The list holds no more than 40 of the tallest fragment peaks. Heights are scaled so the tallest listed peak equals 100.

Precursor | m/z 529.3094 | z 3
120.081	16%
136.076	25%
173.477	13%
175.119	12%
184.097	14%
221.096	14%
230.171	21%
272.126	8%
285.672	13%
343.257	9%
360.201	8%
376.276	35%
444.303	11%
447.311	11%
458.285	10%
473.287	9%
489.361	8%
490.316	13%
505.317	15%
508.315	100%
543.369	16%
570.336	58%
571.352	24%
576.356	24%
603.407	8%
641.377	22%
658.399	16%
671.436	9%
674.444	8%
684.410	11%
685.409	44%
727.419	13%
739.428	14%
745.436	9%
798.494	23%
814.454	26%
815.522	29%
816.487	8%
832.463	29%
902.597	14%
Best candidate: (+229.16)-TLVDSSLAPLGQR
ID confidence: very high, 99%
Calculated mass: 1584.9038 Da; Error: +1.6 ppm; Bond coverage: 10 of 12; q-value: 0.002; Precursor neutral mass: 1584.906 Da; Order not fixed by the main ion series: T1-L2, G11-Q12
Peak annotations: 175.119 -> y1, 360.201 -> y3, 473.287 -> y4, 570.336 -> y5, 285.672 -> y5^2+, 641.377 -> y6, 444.303 -> b2, 543.369 -> b3, 658.399 -> b4, 745.436 -> b5, 832.463 -> b6, 727.419 -> b5-H2O, 814.454 -> b6-H2O, 230.171 -> tag ion

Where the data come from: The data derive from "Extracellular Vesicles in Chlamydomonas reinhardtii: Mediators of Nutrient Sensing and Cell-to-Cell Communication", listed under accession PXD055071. The sample was taken from Chlamydomonas reinhardtii. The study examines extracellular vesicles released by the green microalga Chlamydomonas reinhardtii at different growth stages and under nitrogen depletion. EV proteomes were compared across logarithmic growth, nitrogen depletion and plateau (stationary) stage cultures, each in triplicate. Conditions of this sample: material: extracellular vesicles from culture medium. The digest was prepared with trypsin. Tandem mass spectra were obtained on Orbitrap Fusion by means of HCD fragmentation.